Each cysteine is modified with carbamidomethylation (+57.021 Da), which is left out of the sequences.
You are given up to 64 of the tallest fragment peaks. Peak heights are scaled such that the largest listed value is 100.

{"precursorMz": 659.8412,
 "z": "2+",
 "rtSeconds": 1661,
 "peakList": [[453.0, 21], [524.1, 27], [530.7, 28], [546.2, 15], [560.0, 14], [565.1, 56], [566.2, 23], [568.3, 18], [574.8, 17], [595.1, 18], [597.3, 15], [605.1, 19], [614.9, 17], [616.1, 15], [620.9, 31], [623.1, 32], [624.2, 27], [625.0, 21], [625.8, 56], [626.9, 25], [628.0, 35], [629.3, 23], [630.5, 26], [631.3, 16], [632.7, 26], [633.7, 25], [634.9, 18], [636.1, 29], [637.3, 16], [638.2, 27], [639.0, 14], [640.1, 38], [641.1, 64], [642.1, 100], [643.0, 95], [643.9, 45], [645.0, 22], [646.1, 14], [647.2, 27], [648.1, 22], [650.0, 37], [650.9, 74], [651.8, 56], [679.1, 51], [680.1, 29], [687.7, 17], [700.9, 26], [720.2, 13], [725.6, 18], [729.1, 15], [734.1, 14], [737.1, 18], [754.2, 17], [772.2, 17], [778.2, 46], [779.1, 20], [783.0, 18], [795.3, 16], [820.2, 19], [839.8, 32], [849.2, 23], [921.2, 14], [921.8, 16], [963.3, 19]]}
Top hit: LGGGANAVNPGYTK
Reliability: very high, 99%
Modifications: none
Calculated mass: 1317.6677 Da
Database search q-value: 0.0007
Assignments: 650.9 parent-H2O^2 | 565.1 y5 | 679.1 y6 | 778.2 y7 | 640.1 b8 | 680.1 y6 iso1 | 524.1 b7-NH3 | 849.2 y8 | 566.2 y5 iso1 | 453.0 b6-NH3 | 779.1 y7 iso1 | 963.3 y9 | 754.2 b9 | 574.8 y12^2

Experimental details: Protein cleavage by trypsin. MS/MS fragmentation: CID. The fragment scans are low resolution (about ±0.5 m/z).